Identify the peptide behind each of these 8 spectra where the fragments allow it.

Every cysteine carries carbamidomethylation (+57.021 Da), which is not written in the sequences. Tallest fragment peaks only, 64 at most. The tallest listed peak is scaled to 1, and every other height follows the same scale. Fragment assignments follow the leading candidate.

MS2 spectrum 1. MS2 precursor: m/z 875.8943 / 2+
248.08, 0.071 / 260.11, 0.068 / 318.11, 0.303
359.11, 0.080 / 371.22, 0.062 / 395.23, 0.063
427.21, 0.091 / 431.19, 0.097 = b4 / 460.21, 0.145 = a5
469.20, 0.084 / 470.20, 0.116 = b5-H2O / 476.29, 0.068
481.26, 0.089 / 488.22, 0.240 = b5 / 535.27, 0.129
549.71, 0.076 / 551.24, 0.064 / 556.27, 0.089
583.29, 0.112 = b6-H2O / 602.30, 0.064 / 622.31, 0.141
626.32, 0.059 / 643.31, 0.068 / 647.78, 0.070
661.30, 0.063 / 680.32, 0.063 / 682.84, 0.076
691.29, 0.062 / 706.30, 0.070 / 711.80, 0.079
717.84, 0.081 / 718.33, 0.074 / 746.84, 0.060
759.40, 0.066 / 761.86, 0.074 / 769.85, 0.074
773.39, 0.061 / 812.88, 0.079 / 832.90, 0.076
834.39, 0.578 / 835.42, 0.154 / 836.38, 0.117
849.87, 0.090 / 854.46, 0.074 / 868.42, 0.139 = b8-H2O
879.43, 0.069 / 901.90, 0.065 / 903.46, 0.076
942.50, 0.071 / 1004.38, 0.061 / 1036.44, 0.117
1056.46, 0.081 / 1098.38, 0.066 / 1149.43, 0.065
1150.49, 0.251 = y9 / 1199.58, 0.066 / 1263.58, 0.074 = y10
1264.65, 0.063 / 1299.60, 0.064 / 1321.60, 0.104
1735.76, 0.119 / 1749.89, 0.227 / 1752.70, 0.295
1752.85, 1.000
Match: TNQSGLERCEGEQDK, low

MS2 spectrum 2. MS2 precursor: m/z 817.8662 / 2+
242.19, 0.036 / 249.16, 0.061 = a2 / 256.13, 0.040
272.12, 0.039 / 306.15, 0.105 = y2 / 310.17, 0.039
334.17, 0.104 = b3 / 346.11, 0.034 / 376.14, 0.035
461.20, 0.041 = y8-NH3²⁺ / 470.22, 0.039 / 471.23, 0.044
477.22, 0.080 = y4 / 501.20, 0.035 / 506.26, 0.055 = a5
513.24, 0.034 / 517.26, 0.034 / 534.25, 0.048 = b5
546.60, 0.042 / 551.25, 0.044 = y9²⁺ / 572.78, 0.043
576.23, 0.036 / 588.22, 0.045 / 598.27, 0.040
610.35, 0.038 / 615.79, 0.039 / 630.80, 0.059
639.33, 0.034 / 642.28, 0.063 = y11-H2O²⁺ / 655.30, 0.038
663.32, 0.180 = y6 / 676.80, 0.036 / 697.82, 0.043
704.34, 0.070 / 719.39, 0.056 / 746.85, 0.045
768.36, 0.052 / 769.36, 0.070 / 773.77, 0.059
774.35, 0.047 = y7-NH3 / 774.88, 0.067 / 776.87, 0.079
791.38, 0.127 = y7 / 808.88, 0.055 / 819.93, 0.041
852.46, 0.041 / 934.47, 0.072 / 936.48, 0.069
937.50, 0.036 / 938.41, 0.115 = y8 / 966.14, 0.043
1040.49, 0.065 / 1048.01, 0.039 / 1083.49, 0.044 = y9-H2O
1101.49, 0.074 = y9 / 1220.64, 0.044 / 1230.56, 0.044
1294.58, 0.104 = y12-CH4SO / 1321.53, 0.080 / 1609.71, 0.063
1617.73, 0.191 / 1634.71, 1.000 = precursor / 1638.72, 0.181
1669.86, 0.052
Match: YLGAEYM(ox)QSVGNMR, fairly high

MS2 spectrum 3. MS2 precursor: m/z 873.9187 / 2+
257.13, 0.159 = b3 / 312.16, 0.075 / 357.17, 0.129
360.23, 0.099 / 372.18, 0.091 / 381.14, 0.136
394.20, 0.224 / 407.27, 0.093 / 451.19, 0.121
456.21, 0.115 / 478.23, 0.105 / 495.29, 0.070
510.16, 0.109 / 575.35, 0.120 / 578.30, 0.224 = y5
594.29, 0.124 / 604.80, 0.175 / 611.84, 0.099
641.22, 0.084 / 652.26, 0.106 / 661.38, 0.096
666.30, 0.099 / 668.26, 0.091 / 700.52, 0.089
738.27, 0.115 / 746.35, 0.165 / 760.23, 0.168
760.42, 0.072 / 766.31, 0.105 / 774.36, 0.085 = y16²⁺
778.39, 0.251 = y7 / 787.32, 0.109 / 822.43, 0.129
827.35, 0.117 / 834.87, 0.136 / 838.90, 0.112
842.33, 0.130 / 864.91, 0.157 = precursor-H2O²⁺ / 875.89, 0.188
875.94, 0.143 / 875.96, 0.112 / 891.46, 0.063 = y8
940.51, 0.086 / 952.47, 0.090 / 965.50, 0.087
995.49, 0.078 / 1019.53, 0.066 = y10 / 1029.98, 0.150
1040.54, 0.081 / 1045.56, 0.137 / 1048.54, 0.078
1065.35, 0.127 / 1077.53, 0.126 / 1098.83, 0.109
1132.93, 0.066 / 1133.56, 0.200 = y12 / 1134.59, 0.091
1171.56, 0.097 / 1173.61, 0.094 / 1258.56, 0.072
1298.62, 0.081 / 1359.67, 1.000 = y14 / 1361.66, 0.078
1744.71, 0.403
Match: AQGMPEGGGALAEGFQAR, fairly high

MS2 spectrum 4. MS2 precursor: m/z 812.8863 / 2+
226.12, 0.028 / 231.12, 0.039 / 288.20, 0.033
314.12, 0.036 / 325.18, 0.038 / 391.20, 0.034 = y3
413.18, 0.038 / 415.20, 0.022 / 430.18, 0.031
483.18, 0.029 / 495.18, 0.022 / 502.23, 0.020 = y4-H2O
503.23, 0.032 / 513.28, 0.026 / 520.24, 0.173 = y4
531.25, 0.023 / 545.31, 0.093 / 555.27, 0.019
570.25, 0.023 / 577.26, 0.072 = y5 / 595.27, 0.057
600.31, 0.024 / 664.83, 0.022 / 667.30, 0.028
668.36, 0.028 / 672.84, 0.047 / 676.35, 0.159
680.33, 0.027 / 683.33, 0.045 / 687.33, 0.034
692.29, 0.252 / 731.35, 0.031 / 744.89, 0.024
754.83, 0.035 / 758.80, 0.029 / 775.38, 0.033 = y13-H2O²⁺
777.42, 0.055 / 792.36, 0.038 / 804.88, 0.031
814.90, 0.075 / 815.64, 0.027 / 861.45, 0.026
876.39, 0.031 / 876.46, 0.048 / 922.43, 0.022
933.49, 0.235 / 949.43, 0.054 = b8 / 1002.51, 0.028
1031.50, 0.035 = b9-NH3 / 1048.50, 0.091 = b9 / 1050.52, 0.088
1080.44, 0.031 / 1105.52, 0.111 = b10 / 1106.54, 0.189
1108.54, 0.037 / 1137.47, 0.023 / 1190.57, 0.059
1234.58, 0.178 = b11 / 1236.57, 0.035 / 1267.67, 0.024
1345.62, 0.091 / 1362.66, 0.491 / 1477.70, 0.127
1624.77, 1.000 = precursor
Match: GPELM(ox)NKYVGESER, fairly high

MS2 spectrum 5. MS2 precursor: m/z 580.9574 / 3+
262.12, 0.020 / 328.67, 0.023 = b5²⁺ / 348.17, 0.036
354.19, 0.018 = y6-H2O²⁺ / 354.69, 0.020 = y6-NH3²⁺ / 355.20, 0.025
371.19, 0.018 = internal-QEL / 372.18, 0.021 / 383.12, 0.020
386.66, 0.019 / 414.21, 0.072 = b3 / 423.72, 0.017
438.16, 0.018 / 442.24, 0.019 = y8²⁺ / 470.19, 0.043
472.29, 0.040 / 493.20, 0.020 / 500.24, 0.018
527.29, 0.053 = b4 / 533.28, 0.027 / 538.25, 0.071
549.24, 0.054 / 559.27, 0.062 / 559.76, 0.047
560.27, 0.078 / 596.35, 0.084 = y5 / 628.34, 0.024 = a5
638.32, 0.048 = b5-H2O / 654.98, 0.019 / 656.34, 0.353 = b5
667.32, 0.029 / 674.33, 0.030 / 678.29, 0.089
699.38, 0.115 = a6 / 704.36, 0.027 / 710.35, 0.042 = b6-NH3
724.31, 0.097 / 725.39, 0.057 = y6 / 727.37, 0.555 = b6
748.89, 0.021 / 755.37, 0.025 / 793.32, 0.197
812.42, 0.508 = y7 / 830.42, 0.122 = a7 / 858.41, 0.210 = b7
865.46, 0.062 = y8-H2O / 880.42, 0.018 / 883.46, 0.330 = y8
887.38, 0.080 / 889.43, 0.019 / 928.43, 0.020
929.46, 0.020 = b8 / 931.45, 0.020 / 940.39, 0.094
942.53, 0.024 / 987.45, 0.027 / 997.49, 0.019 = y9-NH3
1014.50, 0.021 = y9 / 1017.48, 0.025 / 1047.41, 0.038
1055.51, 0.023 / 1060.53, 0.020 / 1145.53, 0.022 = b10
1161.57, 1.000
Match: RQELEAMASELQAHK, high

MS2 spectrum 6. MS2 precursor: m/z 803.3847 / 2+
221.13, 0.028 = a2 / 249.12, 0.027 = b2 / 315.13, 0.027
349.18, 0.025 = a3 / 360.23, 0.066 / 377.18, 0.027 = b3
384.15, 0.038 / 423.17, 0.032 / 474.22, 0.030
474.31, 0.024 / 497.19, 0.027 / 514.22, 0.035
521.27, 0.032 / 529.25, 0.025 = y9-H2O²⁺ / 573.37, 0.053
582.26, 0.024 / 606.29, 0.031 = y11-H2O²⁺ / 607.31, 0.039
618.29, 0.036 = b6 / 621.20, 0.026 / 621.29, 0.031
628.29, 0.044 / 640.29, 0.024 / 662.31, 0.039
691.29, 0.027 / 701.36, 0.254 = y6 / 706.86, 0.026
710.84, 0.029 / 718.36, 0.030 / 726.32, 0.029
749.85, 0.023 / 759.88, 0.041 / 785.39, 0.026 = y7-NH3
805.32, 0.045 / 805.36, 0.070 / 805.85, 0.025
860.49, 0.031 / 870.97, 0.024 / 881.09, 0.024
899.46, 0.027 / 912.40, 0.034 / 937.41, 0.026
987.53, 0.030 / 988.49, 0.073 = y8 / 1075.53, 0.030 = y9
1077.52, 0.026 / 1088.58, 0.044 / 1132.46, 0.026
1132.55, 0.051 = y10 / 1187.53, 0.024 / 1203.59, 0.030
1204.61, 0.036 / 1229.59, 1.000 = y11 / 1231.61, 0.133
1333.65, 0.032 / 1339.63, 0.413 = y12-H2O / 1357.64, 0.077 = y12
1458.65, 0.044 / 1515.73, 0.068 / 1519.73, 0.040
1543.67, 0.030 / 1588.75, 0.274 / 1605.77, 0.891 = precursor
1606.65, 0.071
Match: TFQPGSWTPEDGKR, fairly high

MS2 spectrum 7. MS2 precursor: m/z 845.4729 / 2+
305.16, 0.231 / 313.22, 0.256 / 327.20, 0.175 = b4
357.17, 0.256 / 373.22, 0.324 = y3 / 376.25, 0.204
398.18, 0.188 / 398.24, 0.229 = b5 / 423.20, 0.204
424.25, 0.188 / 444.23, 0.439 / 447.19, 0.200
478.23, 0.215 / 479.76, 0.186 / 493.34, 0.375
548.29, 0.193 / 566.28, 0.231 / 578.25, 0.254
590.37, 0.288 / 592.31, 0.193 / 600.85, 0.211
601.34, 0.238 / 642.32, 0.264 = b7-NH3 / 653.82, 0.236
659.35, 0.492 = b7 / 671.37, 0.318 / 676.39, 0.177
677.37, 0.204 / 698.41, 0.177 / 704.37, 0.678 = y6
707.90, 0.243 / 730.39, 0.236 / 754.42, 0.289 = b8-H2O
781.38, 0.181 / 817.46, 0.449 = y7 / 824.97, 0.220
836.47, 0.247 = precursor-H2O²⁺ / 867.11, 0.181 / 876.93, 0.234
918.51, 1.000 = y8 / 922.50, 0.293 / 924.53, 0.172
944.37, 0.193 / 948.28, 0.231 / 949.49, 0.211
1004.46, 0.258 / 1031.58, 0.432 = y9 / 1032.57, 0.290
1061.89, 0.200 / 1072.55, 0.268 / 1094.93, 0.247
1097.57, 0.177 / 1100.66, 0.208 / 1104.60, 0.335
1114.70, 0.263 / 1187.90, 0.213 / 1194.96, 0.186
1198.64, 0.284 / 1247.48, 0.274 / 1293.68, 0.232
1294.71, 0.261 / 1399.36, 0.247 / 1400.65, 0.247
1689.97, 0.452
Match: LGVGAFNLTLSMLPTR, fairly high

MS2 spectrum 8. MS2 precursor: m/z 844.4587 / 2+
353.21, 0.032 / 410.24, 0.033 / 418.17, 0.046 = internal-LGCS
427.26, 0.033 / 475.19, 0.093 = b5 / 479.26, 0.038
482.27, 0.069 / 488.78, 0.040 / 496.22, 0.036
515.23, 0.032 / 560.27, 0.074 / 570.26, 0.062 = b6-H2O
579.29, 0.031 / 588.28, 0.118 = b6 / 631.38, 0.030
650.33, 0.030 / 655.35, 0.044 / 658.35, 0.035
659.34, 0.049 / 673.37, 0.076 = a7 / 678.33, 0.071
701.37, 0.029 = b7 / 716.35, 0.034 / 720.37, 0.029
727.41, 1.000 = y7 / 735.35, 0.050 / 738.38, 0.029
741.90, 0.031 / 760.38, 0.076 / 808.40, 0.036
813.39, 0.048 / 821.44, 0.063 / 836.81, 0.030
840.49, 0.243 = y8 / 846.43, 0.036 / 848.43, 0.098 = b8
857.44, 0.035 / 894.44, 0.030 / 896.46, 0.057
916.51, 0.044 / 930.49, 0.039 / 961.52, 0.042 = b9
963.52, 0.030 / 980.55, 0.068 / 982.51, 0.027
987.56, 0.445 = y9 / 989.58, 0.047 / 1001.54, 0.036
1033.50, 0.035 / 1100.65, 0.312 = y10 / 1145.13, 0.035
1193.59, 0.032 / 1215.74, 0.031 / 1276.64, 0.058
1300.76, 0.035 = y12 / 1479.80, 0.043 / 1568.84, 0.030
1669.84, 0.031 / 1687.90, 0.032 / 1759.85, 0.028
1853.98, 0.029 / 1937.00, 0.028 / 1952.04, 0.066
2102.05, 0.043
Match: GLGCSLLFIPLGAVDR, fairly high

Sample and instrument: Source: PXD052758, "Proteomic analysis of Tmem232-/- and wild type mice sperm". Material from Mus musculus was analysed. Proteolytic enzyme: trypsin. The spectra were recorded on timsTOF Pro. Fragment peaks have been charge-reduced to 1+ wherever their charge could be determined.